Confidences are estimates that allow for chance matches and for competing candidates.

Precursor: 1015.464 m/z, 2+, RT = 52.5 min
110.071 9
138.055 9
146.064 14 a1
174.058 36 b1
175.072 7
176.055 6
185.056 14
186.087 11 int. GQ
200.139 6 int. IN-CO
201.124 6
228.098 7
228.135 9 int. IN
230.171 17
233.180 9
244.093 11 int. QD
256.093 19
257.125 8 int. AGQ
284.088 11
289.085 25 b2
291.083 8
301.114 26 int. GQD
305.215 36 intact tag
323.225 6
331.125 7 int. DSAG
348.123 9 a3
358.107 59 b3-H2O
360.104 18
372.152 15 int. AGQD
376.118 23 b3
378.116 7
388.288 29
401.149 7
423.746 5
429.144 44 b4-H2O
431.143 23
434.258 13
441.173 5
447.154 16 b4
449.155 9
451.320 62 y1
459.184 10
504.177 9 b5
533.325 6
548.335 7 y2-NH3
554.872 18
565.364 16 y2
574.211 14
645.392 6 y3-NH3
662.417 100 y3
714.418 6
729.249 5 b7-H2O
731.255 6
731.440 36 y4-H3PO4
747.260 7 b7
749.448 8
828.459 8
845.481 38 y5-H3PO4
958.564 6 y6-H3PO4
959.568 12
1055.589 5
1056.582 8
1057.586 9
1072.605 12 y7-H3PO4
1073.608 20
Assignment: (ac)-MDSAGQDINLNS(ph)PNK(tmtpro)
Confidence: near certain, 99%
Modified residues: acetylation on the N-terminus, phosphorylation on S12 and a TMTpro tag on K15 | Elemental formula: C74[13C]7H134N21[15N]2O33PS | Monoisotopic mass: 2028.9148 Da | Matched intensity: 64% | Protein: Tumor protein D54 (TPD52L2, O43399) | Location: 1-15 | Measured neutral mass: 2028.913 Da

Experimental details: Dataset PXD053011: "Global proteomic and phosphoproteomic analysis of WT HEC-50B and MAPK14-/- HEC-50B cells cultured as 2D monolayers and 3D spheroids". Sample origin: Homo sapiens. Sample details: strain: HEC-50B; material: cells; time: 12 days culture; extract: phosphopeptides (Fe-NTA enrichment); mixed conditions: wild type and MAPK14 knockout, 2D monolayer and 3D spheroid; fraction: 4. Digested with trypsin. Fragmentation by HCD; spectra measured on Orbitrap Exploris 480.